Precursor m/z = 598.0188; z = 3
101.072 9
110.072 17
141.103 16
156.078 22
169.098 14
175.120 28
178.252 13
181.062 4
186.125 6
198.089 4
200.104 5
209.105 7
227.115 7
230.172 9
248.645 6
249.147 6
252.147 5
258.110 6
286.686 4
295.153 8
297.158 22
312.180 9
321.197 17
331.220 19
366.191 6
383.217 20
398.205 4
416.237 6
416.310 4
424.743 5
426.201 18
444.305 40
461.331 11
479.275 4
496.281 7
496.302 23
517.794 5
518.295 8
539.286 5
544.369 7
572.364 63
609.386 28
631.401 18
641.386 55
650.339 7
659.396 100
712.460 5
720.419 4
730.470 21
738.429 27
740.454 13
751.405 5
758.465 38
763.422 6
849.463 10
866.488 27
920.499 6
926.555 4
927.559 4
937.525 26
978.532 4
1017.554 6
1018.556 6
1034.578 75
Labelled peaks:
  175.120 y1 +R
  312.180 y2 +H
  383.217 y3 +A
  496.302 y4 +L
  609.386 y5 +I
  738.429 y6 +E
  866.488 y7 +Q
  937.525 y8 +A
  1034.578 y9 +P
  517.794 y9²⁺
  331.220 b1 +(tmt)-T
  444.305 b2 +L
  572.364 b3 +Q
  659.396 b4 +S
  758.465 b5 +V
  926.555 b7 +PA
  295.153 y2-NH3
  366.191 y3-NH3
  479.275 y4-NH3
  720.419 y6-H2O
  849.463 y7-NH3
  424.743 y7-H2O²⁺
  920.499 y8-NH3
  1017.554 y9-NH3
  641.386 b4-H2O
  740.454 b5-H2O
  416.310 a2
  544.369 a3
  631.401 a4
  730.470 a5
  141.103 internal PA-CO
  169.098 internal PA
  200.104 internal AQ
  209.105 internal AH
  258.110 internal QE
  297.158 internal PAQ
  426.201 internal PAQE
  539.286 internal PAQEI
  101.072 Imm-Q
  110.072 Imm-H
  230.172 intact tag
  927.559 b7 M+1
  1018.556 y9-NH3 M+1
Putative IDs:
1) (tmt)-TLQSVPAQEILAHR: 0.99
Modifications: a TMT 6/10/11-plex tag on the N-terminus
Elemental formula: C76[13C]4H135N22[15N]O23
Error: +7.8 ppm
Intensity explained: 84%
Cleavages seen: 13 of 13
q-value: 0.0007
Taxon: Desulfitobacterium hafniense
Order taken from the database: none

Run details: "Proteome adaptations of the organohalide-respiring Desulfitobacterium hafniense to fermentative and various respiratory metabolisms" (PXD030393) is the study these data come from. Derived from Desulfitobacterium hafniense DCB-2. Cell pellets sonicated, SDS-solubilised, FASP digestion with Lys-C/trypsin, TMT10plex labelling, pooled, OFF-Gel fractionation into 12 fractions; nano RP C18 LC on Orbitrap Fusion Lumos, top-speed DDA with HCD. Conditions of this sample: strain: DCB-2; material: cells; extract: OFF-Gel peptide fraction; fraction: 10. Proteolysis was carried out with trypsin. The spectra come from Orbitrap Fusion Lumos, and fragmentation was by HCD.